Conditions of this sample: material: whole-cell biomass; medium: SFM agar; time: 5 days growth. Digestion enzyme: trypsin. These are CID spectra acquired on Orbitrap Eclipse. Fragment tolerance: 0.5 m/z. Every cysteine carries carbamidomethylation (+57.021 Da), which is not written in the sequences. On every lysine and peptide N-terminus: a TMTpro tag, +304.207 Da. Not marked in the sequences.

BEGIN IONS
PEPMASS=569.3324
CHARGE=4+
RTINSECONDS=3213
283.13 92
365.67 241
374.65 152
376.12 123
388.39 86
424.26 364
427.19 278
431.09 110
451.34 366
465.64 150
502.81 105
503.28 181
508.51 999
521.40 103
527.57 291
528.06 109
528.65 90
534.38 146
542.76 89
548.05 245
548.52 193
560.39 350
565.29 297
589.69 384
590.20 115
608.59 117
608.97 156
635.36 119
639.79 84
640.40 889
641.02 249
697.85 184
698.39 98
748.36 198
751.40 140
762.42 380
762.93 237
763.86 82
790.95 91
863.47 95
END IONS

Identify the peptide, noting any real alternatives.
TAGTIVKDEGEGGK [almost certain]

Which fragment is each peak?
b6++ 424.26, y1 451.34, y2 508.51, b3 534.38, y3 565.29, b4 635.36, b7++ 640.40, b8++ 697.85, b5 748.36, y5 751.40, b9++ 762.42, b10++ 790.95, y6-NH3 863.47

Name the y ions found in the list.
y1, y2, y3 and y5.

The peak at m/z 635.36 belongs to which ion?
m/z 635.36 corresponds to b4, i.e. the first 4 residues (TAGT), charge 1+.